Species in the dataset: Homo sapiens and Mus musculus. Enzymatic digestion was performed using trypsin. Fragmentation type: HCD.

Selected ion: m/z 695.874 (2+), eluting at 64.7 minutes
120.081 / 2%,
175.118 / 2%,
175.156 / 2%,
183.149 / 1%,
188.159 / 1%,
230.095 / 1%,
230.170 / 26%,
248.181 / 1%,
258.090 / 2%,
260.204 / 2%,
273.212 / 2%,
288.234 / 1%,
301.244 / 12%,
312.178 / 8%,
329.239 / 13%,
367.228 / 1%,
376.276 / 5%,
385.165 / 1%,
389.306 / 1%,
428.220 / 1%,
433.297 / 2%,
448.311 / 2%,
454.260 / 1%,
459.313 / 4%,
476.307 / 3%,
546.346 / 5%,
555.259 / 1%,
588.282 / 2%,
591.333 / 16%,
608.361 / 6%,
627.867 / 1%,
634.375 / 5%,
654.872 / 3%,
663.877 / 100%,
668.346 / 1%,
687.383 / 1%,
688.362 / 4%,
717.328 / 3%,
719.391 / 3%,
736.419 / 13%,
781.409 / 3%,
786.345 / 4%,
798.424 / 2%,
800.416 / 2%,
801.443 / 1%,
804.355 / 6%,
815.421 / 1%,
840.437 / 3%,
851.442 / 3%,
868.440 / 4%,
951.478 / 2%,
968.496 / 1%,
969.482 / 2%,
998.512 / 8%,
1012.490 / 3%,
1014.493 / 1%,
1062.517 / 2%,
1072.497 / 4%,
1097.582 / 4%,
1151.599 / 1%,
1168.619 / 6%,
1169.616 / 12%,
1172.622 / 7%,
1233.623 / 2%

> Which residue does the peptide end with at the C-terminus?
K, that is, lysine.

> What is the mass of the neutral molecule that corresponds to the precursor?
1389.733 Da, which is the difference m/z − 1.00728 multiplied by 2.

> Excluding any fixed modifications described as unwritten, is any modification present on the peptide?
Yes. On the peptide: a TMT 6/10/11-plex tag on the N-terminus, oxidation to kynurenine on W4, oxidation on M6 and a TMT 6/10/11-plex tag on K7.

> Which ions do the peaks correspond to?
376.276 [y1+ +K[+229.1629]] | 800.416 [y4+ +W[+3.9949]SM[+15.9949]] | 1062.517 [y6+ +FD] | 329.239 [b1+ +[+229.1629]-V] | 476.307 [b2+ +F] | 591.333 [b3+ +D] | 781.409 [b4+ +W[+3.9949]] | 868.440 [b5+ +S] | 459.313 [y2-CH4SO+] | 546.346 [y3-CH4SO+] | 736.419 [y4-CH4SO+] | 851.442 [y5-CH4SO+] | 998.512 [y6-CH4SO+] | 951.478 [b6-CH4SO+] | 301.244 [a1+] | 448.311 [a2+] | 663.877 [precursor-CH4SO++] | 120.081 [imm F] | 230.170 [intact tag]

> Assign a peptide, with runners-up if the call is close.
[+229.1629]-VFDW[+3.9949]SM[+15.9949]K[+229.1629] [probable]

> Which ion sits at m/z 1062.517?
Identity of m/z 1062.517: y6+ - the last 6 residues (FDWSMK), charge 1+.

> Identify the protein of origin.
Pogo transposable element with ZNF domain (Pogz, Q8BZH4, Mus musculus), residues 861 to 867.

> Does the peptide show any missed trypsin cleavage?
It has none.

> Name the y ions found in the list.
y1, y4 and y6.